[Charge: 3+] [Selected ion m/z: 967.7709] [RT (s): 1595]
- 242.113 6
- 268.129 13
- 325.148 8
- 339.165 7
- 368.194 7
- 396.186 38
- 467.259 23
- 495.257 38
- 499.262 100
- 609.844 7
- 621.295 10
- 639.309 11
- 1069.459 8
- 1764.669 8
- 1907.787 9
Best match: GPP(ox)GAVGSP(ox)GVNGAPGEAGRDGNP(ox)GNDGPP(ox)GR - 0.15; GPP(ox)GAVGSPGVNGAP(ox)GEAGRDGNP(ox)GNDGPP(ox)GR - 0.15; something else - 0.70
Annotation (best match):
mz,ion
499.262,y5
396.186,b5
495.257,b6
467.259,a6
268.129,b3
639.309,b8
621.295,b8-H2O
1069.459,y11
325.148,b4
368.194,a5
339.165,int. PP(ox)GA
242.113,int. P(ox)GA

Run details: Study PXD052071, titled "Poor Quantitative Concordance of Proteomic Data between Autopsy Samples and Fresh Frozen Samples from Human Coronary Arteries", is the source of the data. Biological source: Homo sapiens. Sample details: material: left anterior descending coronary artery, proximal segment. Protease for the digest: trypsin. For these measurements the instrument was Q Exactive HF and fragmentation was done by HCD.